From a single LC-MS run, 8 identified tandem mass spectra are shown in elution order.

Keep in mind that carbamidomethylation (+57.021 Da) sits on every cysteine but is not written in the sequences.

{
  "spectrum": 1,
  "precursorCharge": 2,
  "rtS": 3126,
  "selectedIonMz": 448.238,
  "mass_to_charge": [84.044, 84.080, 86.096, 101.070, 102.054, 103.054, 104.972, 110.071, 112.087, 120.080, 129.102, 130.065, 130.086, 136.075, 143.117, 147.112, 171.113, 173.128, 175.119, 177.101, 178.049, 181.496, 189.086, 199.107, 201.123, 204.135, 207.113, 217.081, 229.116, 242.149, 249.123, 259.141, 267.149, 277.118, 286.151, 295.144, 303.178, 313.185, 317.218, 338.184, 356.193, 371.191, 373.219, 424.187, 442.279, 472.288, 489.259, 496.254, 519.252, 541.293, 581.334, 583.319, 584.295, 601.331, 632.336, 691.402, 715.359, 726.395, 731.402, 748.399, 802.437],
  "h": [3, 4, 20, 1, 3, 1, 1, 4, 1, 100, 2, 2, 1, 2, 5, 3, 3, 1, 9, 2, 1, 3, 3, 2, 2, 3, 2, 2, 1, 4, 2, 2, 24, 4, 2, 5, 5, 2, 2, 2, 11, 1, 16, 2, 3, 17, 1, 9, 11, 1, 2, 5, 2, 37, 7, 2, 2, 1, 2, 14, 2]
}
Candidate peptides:
1) FFEVPTR	high
Peak identities:
* 84.044 = immonium E-H2O
* 102.054 = immonium E
* 112.087 = immonium R-NH3
* 120.080 = immonium F
* 175.119 = y1
* 199.107 = internal PT
* 201.123 = internal EV-CO
* 229.116 = internal EV
* 249.123 = internal FE-CO
* 259.141 = y2-NH3
* 267.149 = a2
* 277.118 = internal FE
* 295.144 = b2
* 356.193 = y3-NH3
* 373.219 = y3
* 424.187 = b3
* 472.288 = y4
* 583.319 = y5-H2O
* 601.331 = y5
* 748.399 = y6
Another precursor seems to contribute: AVLQEAVLSEQR/3 at m/z 448.25, with b2 171.113, y2 303.178, y4 519.252, y5 632.336, y6 731.402, y7 802.437

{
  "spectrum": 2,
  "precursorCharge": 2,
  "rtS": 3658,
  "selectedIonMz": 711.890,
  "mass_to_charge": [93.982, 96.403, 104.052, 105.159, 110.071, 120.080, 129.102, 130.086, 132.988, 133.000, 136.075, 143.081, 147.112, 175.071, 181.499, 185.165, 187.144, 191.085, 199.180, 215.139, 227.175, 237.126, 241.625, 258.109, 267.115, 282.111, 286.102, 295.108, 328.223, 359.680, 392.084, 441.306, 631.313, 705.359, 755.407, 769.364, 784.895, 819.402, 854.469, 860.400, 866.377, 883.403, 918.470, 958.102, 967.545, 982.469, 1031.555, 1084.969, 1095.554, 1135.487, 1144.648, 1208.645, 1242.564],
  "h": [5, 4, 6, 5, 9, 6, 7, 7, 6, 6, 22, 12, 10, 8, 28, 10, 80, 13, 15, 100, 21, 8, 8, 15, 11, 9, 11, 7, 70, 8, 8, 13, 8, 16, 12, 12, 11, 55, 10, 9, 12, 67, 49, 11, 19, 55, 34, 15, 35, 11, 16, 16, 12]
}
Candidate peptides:
1) TLLLVNSM(+15.99)M(+15.99)QIK	high
Peak identities:
* 104.052 = immonium M
* 129.102 = y1-H2O
* 130.086 = y1-NH3
* 147.112 = y1
* 187.144 = a2
* 199.180 = internal LL-CO
* 215.139 = b2
* 227.175 = internal LL
* 328.223 = b3
* 441.306 = b4
* 705.359 = y6-CH4SO
* 769.364 = y6
* 819.402 = y7-CH4SO
* 866.377 = y7-NH3
* 883.403 = y7
* 918.470 = y8-CH4SO
* 982.469 = y8
* 1031.555 = y9-CH4SO
* 1095.554 = y9
* 1144.648 = y10-CH4SO
* 1208.645 = y10

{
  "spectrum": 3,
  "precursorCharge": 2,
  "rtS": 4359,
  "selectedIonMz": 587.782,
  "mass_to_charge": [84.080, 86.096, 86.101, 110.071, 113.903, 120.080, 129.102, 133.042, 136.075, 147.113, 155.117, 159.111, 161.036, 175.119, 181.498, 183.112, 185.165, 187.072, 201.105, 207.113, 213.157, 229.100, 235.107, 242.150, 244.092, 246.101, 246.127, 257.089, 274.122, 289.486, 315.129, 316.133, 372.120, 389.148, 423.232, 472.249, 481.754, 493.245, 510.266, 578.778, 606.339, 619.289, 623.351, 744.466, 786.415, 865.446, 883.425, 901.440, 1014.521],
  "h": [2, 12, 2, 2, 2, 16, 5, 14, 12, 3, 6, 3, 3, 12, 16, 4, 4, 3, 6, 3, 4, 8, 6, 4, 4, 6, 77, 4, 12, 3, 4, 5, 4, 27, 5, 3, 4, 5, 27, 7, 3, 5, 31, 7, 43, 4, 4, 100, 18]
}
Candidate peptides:
1) CLDYLSTFR	high
Peak identities:
* 86.096 = immonium L/I
* 120.080 = immonium F
* 133.042 = a1
* 136.075 = immonium Y
* 175.119 = y1
* 246.127 = a2
* 274.122 = b2
* 389.148 = b3
* 423.232 = y3
* 493.245 = y4-NH3
* 510.266 = y4
* 578.778 = precursor-H2O 2+
* 623.351 = y5
* 786.415 = y6
* 883.425 = y7-H2O
* 901.440 = y7
* 1014.521 = y8

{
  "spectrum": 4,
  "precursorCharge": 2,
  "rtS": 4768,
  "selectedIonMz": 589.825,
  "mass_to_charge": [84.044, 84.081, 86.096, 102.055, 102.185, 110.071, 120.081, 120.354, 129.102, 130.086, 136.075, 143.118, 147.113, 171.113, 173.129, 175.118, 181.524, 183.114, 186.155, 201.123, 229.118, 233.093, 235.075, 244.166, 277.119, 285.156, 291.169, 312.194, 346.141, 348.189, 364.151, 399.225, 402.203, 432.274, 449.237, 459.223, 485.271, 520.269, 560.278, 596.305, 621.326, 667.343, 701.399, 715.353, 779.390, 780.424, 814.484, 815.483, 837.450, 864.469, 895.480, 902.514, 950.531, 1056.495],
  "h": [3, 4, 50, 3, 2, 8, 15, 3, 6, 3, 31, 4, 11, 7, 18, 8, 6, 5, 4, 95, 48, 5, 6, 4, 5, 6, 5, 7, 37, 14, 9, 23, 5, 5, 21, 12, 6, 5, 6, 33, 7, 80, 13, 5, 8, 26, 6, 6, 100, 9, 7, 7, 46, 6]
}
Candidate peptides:
1) DIIGIAFTGSGK	high
Peak identities:
* 84.081 = immonium K-NH3
* 86.096 = immonium L/I
* 120.081 = immonium F
* 129.102 = y1-H2O
* 130.086 = y1-NH3
* 143.118 = internal IG-CO
* 147.113 = y1
* 171.113 = internal IG
* 201.123 = a2
* 229.118 = b2
* 291.169 = y3
* 348.189 = y4
* 399.225 = b4
* 449.237 = y5
* 596.305 = y6
* 667.343 = y7
* 780.424 = y8
* 837.450 = y9
* 950.531 = y10

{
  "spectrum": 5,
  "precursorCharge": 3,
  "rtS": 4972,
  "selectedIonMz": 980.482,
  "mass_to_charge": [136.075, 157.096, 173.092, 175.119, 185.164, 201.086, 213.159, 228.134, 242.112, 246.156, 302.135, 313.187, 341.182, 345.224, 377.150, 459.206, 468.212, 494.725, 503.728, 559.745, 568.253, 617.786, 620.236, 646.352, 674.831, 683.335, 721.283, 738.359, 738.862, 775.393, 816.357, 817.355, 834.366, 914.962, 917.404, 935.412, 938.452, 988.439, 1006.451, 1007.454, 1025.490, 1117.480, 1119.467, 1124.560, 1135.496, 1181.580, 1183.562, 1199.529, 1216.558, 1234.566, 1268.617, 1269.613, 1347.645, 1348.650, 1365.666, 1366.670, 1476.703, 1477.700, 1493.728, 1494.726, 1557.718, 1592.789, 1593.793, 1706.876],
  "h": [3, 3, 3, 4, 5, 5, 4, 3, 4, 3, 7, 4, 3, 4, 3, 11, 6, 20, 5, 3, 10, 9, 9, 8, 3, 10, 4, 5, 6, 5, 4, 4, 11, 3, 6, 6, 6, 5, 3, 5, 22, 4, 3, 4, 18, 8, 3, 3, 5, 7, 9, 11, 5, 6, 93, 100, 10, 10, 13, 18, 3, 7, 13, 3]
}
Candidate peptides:
1) TM(+15.99)QNETLTAEVIVQPSGVSYETAEVAR	high
Peak identities:
* 136.075 = immonium Y
* 157.096 = internal GV
* 173.092 = internal TA
* 175.119 = y1
* 185.164 = internal VI-CO
* 201.086 = internal AE
* 213.159 = internal VI
* 228.134 = internal VQ
* 242.112 = internal PSG
* 246.156 = y2
* 302.135 = internal TAE
* 341.182 = internal PSGV
* 345.224 = y3
* 377.150 = b3
* 620.236 = b5
* 646.352 = y6
* 683.335 = y13 2+
* 721.283 = b6
* 738.359 = y14-H2O 2+
* 738.862 = y14-H2O 2+ 13C
* 775.393 = y7
* 816.357 = b7-H2O
* 817.355 = b7-H2O 13C
* 834.366 = b7
* 917.404 = b8-H2O
* 935.412 = b8
* 938.452 = y8
* 988.439 = b9-H2O
* 1006.451 = b9
* 1025.490 = y9
* 1117.480 = b10-H2O
* 1124.560 = y10
* 1135.496 = b10
* 1181.580 = y11
* 1216.558 = b11-H2O
* 1234.566 = b11
* 1268.617 = y12
* 1269.613 = y12 13C
* 1347.645 = b12
* 1348.650 = y13-NH3
* 1365.666 = y13
* 1366.670 = y13 13C
* 1476.703 = y14-NH3
* 1477.700 = y14-NH3 13C
* 1493.728 = y14
* 1494.726 = y14 13C
* 1592.789 = y15
* 1593.793 = y15 13C

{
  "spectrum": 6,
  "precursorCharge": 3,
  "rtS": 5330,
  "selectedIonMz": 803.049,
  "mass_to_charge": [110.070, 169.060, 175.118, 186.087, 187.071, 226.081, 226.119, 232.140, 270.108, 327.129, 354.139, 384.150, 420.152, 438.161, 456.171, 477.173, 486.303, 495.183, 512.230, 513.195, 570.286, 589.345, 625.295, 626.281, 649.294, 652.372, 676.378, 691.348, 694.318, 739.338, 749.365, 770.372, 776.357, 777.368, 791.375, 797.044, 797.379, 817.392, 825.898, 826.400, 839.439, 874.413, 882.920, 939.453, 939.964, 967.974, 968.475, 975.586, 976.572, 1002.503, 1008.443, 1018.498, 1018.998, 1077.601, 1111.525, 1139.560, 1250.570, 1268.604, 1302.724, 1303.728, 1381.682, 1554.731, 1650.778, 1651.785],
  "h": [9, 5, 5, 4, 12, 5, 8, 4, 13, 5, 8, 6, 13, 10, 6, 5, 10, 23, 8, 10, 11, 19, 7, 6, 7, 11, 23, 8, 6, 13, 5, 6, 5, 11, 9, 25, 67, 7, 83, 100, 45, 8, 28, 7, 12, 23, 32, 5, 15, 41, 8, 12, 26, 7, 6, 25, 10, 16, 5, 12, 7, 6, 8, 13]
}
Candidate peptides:
1) QGGETGLNPGDIEHYYSPLFGR	high
Peak identities:
* 110.070 = immonium H
* 169.060 = b2-NH3
* 175.118 = y1
* 186.087 = b2
* 187.071 = internal GE
* 226.081 = b3-NH3
* 232.140 = y2
* 270.108 = internal PGD
* 354.139 = b4-H2O
* 384.150 = internal NPGD
* 456.171 = b5-NH3
* 512.230 = internal PGDIE
* 513.195 = b6-NH3
* 570.286 = y9 2+
* 589.345 = y5
* 625.295 = b7-H2O
* 626.281 = b7-NH3
* 649.294 = internal PGDIEH
* 676.378 = y6
* 691.348 = y11 2+
* 694.318 = b14-H2O 2+
* 739.338 = b8-H2O
* 777.368 = y13 2+
* 797.044 = precursor-H2O 3+
* 797.379 = precursor-NH3 3+
* 817.392 = y14-NH3 2+
* 825.898 = y14 2+
* 826.400 = y14 2+ 13C
* 839.439 = y7
* 874.413 = y15-NH3 2+
* 882.920 = y15 2+
* 939.453 = y16 2+
* 967.974 = y17 2+
* 968.475 = y17 2+ 13C
* 1002.503 = y8
* 1008.443 = b11-H2O
* 1018.498 = y18 2+
* 1018.998 = y18 2+ 13C
* 1111.525 = y20 2+
* 1139.560 = y9
* 1250.570 = b13-H2O
* 1268.604 = y10
* 1381.682 = y11
* 1650.778 = y14
* 1651.785 = y14 13C

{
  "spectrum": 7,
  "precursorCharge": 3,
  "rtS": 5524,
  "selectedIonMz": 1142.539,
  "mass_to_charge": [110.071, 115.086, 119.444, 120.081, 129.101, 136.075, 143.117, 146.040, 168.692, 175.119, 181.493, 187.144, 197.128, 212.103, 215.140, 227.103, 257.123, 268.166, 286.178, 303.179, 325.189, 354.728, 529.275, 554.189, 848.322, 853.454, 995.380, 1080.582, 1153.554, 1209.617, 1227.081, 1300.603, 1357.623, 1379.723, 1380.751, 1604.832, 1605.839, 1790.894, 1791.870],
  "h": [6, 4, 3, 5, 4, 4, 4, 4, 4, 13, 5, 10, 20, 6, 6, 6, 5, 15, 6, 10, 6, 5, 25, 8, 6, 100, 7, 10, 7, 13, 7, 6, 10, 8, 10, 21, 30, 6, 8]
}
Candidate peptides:
1) LTAANDQNFFFDDHGQPQGLENIPNLPEGAR	fairly high
Peak identities:
* 110.071 = immonium H
* 120.081 = immonium F
* 175.119 = y1
* 187.144 = a2
* 197.128 = b2-H2O
* 212.103 = internal PN
* 215.140 = b2
* 227.103 = internal PE
* 257.123 = internal AAN
* 268.166 = b3-H2O
* 286.178 = b3
* 303.179 = y3
* 325.189 = internal NIP
* 529.275 = y5
* 853.454 = y8
* 1080.582 = y10
* 1209.617 = y11
* 1379.723 = y13
* 1604.832 = y15
* 1605.839 = y15 13C

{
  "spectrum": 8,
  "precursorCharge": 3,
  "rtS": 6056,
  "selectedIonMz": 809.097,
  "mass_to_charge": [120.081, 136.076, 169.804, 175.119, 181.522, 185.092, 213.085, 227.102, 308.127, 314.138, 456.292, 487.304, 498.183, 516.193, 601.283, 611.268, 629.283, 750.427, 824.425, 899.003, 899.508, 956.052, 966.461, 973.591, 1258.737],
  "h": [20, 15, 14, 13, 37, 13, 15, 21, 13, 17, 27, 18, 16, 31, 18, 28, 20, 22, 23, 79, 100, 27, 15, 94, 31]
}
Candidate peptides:
1) DPTDSLPEAAGLGDIPHAVLPLAR	fairly high
Peak identities:
* 175.119 = y1
* 185.092 = a2
* 213.085 = b2
* 227.102 = internal PE
* 314.138 = b3
* 456.292 = y4
* 487.304 = y9 2+
* 498.183 = b5-H2O
* 516.193 = b5
* 601.283 = a6
* 611.268 = b6-H2O
* 629.283 = b6
* 750.427 = y15 2+
* 899.003 = y18 2+
* 899.508 = y18 2+ 13C
* 973.591 = y9
* 1258.737 = y12

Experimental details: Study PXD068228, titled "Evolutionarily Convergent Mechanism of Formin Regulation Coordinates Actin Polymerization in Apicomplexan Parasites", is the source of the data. Material from Toxoplasma gondii ME49 was analysed. Recorded for this sample: strain: ME49; extract: in-gel tryptic digest. Enzyme used for proteolysis: trypsin. These spectra were measured on Orbitrap Eclipse.